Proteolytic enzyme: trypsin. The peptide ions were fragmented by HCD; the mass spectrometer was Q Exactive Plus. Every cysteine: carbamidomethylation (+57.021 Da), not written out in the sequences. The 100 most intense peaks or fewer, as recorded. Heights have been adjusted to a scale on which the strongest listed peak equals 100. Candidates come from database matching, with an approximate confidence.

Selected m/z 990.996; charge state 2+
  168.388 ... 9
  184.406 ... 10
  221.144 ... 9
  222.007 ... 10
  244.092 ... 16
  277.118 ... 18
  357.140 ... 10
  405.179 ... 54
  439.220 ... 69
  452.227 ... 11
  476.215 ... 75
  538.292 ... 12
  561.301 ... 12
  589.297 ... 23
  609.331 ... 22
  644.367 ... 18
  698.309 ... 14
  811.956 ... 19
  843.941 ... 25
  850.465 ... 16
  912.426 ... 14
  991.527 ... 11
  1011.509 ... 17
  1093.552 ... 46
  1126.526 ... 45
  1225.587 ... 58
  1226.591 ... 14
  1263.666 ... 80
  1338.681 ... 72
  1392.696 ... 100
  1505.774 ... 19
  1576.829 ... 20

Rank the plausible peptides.
FEQAIEGLDQLQAVYEK (0.99)

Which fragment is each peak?
244.092 [internal-DQ], 277.118 [b2], 405.179 [b3], 439.220 [y3], 476.215 [b4], 538.292 [y4], 561.301 [a5], 589.297 [b5], 609.331 [y5], 843.941 [y15-H2O++], 850.465 [y7], 1093.552 [y9], 1263.666 [y11], 1392.696 [y12], 1505.774 [y13], 1576.829 [y14]